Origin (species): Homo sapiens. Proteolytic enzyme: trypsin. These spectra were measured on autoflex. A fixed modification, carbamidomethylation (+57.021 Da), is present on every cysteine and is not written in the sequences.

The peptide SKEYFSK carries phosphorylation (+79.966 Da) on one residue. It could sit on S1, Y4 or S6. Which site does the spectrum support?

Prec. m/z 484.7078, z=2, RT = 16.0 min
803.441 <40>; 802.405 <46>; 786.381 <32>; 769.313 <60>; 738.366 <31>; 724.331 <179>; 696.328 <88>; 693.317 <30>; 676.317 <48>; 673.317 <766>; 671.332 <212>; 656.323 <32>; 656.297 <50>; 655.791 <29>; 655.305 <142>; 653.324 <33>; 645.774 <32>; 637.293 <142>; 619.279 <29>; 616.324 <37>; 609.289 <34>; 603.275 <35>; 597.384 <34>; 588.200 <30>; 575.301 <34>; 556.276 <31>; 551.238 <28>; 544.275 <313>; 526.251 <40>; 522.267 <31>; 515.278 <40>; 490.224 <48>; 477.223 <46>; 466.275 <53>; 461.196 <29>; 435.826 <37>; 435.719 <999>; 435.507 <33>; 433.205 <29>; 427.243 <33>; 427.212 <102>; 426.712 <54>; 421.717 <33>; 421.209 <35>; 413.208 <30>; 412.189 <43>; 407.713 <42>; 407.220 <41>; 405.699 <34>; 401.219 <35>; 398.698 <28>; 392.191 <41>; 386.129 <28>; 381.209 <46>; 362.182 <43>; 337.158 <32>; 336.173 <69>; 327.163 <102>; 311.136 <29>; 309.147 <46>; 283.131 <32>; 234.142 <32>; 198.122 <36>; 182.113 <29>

Checked against y6++ at 401.219, y4 at 544.275 and y5 at 673.317: S1 fits, no fit for Y4. A fit to y3 at 381.209, y4 at 544.275 and y5 at 673.317 is obtained with S1 and not with S6. The site of modification is S1; the peptide is S[+79.9663]KEYFSK.

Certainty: 99%
Annotation: b2-H3PO4 198.12, y2 234.14, int(YF) 311.14, b3-H3PO4 327.16, y5++ 337.16, y3 381.21, y6++ 401.22, prec-H3PO4++ 435.72, b4-H3PO4 490.22, y4-H2O 526.25, y4 544.28, b4 588.20, b5-H3PO4 637.29, y5-H2O 655.31, y5-NH3 656.30, y5 673.32, b6-H3PO4 724.33